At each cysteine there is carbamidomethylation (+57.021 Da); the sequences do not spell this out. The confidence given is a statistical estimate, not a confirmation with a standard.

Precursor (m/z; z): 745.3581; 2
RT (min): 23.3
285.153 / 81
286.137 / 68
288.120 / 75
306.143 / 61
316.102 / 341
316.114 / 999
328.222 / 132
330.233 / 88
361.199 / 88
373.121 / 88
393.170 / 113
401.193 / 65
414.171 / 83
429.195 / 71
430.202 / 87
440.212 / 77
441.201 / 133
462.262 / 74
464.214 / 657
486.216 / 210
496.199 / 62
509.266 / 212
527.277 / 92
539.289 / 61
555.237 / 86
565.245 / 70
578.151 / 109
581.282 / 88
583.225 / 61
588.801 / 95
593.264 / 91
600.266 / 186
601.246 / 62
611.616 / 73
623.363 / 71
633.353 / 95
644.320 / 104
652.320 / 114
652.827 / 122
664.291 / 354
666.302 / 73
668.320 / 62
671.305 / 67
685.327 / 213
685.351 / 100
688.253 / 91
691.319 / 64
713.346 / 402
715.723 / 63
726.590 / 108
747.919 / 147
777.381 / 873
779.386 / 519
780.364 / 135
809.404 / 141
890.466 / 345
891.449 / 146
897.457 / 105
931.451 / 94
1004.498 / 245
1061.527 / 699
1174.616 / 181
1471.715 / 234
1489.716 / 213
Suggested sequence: DAEIGNIIAEAMDK [99%]
Elemental formula: C62H104N16O24S
Calculated mass: 1488.7130 Da
Share of listed intensity explained: 57%
Bonds covered: 9 of 13
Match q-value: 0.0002
Protein: Chaperonin GroEL (groEL, B2UKV8)
Organism: Akkermansia muciniphila
Precursor neutral mass: 1488.702 Da
Peptide ends: one end was not made by the enzyme
Labelled peaks:
- 285.153: int. IGN
- 288.120: a3
- 316.114: b3
- 429.195: b4
- 464.214: y4
- 486.216: b5
- 583.225: b6-NH3
- 593.264: y5
- 600.266: b6
- 652.320: y12 2+
- 652.827: y12 2+ isotope
- 664.291: y6
- 685.351: a7
- 713.346: b7
- 777.381: y7
- 809.404: b8-NH3
- 890.466: y8
- 897.457: b9
- 1004.498: y9
- 1061.527: y10
- 1174.616: y11
- 1489.716: parent

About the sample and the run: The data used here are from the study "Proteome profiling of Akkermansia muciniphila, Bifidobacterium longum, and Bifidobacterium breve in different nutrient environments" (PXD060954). Sample species: Akkermansia muciniphila ATCC BAA-835. Digestion of the proteins employed trypsin. The measurements were made on timsTOF Pro.